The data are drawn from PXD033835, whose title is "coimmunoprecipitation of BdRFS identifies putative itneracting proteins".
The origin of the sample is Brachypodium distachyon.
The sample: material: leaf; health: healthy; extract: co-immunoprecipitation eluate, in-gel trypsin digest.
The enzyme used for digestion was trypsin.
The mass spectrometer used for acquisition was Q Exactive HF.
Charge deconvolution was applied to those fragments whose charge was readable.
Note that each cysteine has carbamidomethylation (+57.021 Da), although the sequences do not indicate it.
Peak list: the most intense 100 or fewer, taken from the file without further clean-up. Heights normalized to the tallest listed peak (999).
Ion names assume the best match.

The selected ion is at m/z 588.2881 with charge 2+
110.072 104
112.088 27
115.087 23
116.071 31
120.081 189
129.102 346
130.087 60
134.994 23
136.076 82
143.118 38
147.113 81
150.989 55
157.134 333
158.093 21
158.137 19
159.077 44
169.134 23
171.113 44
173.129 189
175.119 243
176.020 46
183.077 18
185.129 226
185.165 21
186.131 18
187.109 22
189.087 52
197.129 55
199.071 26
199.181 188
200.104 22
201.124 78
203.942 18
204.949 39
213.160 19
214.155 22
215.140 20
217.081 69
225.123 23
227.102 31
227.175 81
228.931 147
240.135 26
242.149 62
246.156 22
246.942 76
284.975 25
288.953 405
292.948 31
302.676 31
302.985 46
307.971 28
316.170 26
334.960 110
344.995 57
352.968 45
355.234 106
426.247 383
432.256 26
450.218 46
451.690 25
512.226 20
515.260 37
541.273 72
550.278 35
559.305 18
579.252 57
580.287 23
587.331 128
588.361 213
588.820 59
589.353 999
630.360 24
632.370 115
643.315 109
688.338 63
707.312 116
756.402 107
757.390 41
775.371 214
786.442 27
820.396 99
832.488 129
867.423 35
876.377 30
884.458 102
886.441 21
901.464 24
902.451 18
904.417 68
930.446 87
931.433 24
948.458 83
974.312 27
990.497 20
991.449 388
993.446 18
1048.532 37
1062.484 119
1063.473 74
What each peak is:
- 116.071: y1 +P
- 426.247: y4 +GPR
- 541.273: y5 +D
- 688.338: y6 +F
- 775.371: y7 +S
- 991.449: y9 +SE
- 1062.484: y10 +A
- 185.129: b2 +IA
- 904.417: b9
- 157.134: a2
- 112.088: imm(R-NH3)
- 120.081: imm(F)
- 158.137: a2 isotope
- 186.131: b2 isotope
Call: IASESFDGPRP (confidence 99%)
Molecular formula: C51H78N14O18
Error: -0.2 ppm
Matched intensity: 25%
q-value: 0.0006
Organism: Brachypodium distachyon